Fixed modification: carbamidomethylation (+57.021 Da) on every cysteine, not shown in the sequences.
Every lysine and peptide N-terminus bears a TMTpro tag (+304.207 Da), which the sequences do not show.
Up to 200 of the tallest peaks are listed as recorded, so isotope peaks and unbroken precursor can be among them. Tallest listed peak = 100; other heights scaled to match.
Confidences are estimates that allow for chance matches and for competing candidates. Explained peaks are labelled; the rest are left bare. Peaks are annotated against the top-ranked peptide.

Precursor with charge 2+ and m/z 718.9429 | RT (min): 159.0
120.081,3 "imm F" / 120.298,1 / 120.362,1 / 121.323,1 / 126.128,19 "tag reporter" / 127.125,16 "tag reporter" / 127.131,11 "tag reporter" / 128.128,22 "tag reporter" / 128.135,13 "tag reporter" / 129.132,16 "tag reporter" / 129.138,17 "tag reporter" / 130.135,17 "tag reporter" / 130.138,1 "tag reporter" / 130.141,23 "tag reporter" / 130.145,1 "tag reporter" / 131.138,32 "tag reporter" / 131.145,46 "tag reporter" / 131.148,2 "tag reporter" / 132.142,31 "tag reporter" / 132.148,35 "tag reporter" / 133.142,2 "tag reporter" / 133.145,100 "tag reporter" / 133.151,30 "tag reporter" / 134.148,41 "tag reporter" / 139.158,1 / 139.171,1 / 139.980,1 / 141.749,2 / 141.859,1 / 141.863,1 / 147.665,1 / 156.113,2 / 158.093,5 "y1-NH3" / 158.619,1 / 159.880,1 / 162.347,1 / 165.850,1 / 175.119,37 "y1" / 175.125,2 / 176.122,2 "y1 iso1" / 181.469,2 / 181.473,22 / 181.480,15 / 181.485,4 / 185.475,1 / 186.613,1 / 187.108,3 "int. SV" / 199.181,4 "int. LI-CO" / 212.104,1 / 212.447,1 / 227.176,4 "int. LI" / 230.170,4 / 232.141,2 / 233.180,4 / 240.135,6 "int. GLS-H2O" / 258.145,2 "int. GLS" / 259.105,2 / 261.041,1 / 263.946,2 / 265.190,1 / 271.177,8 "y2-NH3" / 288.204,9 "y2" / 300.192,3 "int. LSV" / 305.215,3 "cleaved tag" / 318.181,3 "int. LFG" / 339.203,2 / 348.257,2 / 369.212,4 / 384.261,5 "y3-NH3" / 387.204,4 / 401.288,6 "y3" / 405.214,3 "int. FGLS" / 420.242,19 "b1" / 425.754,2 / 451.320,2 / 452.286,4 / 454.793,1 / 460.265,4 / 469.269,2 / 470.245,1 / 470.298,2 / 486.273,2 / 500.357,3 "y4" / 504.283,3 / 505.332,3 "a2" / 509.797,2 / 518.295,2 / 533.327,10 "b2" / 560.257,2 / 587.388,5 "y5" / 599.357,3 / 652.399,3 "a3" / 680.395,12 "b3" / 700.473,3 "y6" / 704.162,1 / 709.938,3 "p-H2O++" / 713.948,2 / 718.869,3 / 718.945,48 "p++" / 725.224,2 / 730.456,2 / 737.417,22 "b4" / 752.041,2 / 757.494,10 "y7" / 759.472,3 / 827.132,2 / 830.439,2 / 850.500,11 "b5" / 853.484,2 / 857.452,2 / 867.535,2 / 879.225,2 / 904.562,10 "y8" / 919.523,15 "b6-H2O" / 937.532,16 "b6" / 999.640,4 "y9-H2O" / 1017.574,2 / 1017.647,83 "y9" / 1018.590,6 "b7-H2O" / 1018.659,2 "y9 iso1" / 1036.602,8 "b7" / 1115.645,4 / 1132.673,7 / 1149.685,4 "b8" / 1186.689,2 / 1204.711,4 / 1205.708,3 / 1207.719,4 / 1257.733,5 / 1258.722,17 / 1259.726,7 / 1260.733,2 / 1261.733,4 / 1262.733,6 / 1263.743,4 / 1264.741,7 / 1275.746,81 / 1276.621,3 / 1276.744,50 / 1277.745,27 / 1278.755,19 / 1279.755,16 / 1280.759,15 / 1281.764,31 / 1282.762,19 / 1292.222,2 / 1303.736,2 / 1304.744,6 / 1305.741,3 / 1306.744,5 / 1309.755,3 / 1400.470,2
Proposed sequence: DLFGLSVLIR (confident, 99%)
Modified residues: only the fixed ones
Chemical formula: C61[13C]7H114N14[15N]2O17
Theoretical neutral mass: 1435.8723 Da
Matched intensity: 63%
Bond coverage: 9 of 9
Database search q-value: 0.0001
Observed mass: 1435.871 Da
Residues whose order the peaks leave open: none

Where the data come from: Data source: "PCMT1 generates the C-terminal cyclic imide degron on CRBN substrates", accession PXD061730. Organisms in this study: Homo sapiens and Mus musculus. Cleavage enzyme: trypsin. Note that the data were acquired on Orbitrap Eclipse with HCD fragmentation.